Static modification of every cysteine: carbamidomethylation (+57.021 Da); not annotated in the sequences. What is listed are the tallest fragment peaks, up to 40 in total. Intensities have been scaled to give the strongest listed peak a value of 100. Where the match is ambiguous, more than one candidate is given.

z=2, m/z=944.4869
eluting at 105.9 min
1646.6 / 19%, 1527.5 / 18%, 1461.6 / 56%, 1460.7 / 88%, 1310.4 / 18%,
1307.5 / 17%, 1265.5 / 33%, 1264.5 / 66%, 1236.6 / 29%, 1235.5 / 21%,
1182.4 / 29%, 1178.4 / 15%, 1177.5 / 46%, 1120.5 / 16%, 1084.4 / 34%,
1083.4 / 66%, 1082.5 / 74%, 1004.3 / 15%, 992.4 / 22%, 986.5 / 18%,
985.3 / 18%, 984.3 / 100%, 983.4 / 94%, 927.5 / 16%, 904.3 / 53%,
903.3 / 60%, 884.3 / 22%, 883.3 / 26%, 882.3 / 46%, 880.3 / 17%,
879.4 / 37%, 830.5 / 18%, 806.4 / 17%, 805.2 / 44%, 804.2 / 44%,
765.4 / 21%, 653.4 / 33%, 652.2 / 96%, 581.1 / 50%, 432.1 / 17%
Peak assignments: {"y5": 581.1, "y6": 652.2, "y7": 765.4, "y8": 879.4, "y9": 992.4, "y10": 1120.5, "y11": 1177.5, "y12": 1264.5, "y14": 1460.7, "y16": 1646.6, "b12": 1236.6, "b13": 1307.5, "y6 isotope": 653.4, "y8 isotope": 880.3, "y11 isotope": 1178.4, "y12 isotope": 1265.5, "y14 isotope": 1461.6}
Proposed sequence: IQGEPVSGQLNLAGSFDR
P(correct): 0.99
PTMs: none; Share of listed intensity explained: 43%; Backbone bonds with an ion: 10 of 17; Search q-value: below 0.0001; Species: Escherichia coli; Observed mass: 1886.959 Da; Residues the ladder does not order: I1-Q2, G3-E4, P5-V6, G14-R18

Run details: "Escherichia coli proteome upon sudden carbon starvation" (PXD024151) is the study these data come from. Biological source: Escherichia coli. Conditions of this sample: material: cells. Peptides were produced with trypsin as the protease. Instrument = LTQ Orbitrap Elite; fragmentation = CID. Low-resolution MS/MS; allow 0.5 m/z on fragment masses.